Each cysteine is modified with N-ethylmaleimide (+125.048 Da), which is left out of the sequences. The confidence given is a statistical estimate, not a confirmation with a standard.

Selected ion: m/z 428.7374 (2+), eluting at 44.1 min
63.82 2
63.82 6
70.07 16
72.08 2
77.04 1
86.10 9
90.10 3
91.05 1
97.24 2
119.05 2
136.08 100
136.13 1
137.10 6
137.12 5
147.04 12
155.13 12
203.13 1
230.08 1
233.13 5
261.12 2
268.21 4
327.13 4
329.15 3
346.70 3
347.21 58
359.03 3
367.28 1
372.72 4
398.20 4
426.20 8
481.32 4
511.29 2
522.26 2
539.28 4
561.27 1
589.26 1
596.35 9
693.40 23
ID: YPDNVLK[Label:13C(6)15N(2)]
Certainty: 99%
Molecular formula: C33[13C]6H61N7[15N]2O12
Theoretical neutral mass: 855.4582 Da
Bonds covered: 6 of 6
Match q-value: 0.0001
Observed mass: 855.460 Da
Interpreted peaks:
- y1, 155.13
- y2, 268.21
- y3, 367.28
- y4, 481.32
- y5, 596.35
- y6, 693.40
- y6^2, 347.21
- b2, 261.12
- b5, 589.26
- y1-H2O, 137.12
- a2, 233.13
- a5, 561.27
- int. DN, 230.08
- int. PDN, 327.13
- int. DNV, 329.15
- int. PDNV, 426.20
- int. PDNVL, 539.28
- imm(P), 70.07
- imm(V), 72.08
- imm(L/I), 86.10
- imm(Y), 136.08

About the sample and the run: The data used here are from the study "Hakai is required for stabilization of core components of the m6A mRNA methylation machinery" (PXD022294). Source species: Drosophila melanogaster. The sample: strain: S2R+; material: cells; silac mix: Hakai knockdown (heavy) vs lacZ control knockdown (light), forward. The proteins had been digested by trypsin. The measurements used Q Exactive Plus as the mass spectrometer and HCD for fragmentation.